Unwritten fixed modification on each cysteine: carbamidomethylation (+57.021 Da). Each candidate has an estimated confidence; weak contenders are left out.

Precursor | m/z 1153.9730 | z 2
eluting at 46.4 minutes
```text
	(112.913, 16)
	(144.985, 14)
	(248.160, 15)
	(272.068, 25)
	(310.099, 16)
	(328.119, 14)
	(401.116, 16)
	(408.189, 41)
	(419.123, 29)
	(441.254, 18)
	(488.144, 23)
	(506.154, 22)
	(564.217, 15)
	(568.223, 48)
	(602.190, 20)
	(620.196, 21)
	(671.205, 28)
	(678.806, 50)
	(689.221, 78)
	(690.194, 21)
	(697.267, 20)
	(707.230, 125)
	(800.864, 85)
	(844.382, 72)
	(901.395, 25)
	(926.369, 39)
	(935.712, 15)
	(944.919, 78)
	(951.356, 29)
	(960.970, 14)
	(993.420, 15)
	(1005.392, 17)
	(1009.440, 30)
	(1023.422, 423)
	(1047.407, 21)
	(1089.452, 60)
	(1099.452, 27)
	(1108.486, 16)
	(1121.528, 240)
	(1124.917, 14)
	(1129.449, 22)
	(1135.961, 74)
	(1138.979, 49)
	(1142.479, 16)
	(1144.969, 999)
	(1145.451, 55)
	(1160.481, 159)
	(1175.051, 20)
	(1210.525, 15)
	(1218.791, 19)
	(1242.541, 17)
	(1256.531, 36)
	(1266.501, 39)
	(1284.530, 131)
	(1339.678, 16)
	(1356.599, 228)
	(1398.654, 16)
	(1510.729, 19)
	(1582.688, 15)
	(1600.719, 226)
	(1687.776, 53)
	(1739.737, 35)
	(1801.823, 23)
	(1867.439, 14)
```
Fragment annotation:
mz,ion
248.160,y2 +TK
408.189,y3 +C
568.223,y4 +C
697.267,y5 +E
926.369,y8 +GTA
1023.422,y9 +P
1160.481,y10 +H
1356.599,y12 +PV
678.806,y12^2
1600.719,y14 +PF
800.864,y14^2
844.382,y15^2 +S
901.395,y16^2 +N
944.919,y17^2 +S
1009.440,y18^2 +E
1089.452,y19^2 +C
419.123,b3 +(+42.01)-SCE
506.154,b4 +S
620.196,b5 +N
707.230,b6 +S
951.356,b8 +PF
1284.530,b11 +PVH
1739.737,b16
1142.479,y10-18
272.068,b2-18
401.116,b3-18
488.144,b4-18
602.190,b5-18
689.221,b6-18
1129.449,b10-18
1256.531,a11
1144.969,parent-18^2
1145.451,parent-17^2
Plausible peptides:
* (+42.01)-SCESNSPFPVHPGTAECCTK: 0.99
Calculated mass: 2305.9402 Da | Error: -3.8 ppm | Matched intensity: 78% | Bonds covered: 14 of 19 | Protein's organism: Homo sapiens | Precursor neutral mass: 2305.931 Da | Residues the ladder does not order: P7-F8, P9-V10, G13-A15, T19-K20

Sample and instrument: This one is from Homo sapiens. Enzymatic digestion was performed using trypsin. The method of fragmentation was HCD.